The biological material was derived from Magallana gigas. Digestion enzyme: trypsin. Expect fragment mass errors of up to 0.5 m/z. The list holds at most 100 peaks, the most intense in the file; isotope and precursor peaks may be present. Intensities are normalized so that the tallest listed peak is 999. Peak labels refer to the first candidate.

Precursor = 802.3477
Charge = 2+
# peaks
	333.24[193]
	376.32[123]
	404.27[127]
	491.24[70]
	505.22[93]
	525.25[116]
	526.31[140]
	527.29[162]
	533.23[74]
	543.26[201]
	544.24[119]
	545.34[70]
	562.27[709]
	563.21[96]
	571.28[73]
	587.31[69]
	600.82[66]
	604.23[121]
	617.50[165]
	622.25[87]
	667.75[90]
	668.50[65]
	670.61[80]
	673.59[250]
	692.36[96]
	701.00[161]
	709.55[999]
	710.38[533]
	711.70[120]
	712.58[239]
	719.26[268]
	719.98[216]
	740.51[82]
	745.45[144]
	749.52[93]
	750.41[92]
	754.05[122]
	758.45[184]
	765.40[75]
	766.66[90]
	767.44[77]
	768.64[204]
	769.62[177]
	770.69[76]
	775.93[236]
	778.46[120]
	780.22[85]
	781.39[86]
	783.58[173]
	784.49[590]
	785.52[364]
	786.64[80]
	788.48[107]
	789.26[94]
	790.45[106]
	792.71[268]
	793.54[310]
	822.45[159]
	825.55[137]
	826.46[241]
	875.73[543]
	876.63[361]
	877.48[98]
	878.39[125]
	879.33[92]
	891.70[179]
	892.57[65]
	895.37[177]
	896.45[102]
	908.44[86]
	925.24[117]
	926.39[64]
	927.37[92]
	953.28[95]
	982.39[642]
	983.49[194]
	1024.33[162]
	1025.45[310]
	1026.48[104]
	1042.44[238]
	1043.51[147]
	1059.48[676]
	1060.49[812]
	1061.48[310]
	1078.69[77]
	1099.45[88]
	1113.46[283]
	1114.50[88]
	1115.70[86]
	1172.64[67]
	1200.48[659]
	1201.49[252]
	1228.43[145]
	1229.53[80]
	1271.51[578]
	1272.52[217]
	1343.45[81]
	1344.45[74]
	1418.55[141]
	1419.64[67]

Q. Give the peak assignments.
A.
ion	m/z
y5	562.27
y10	1200.48
y8	982.39
y11	1271.51
p-18^2+	793.54
b9-17	1025.45
y9	1113.46
y10 M+1	1201.49
b9	1042.44
y11 M+1	1272.52
y8 M+1	983.49
b3	333.24
b8	895.37
b9-18	1024.33
y7	822.45
b9 M+1	1043.51
b11	1228.43
y13^2+	745.45
y12	1418.55
b4	404.27
b8-17	878.39
y3 or a4	376.32
b6-18	604.23
b9-17 M+1	1026.48
b8 M+1	896.45
y5 M+1	563.21
y4	505.22
y9 M+1	1114.50
b10	1099.45
b6	622.25
b12	1343.45
b11 M+1	1229.53
b7-17	765.40
b12 M+1	1344.45
b5	491.24
y12 M+1	1419.64
y10^2+	600.82

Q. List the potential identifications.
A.
1. NAFASMC(+57.02)IFGEDNK (confidence 0.99)

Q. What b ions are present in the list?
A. b3, b4, b5, b6, b8, b9, b10, b11 and b12.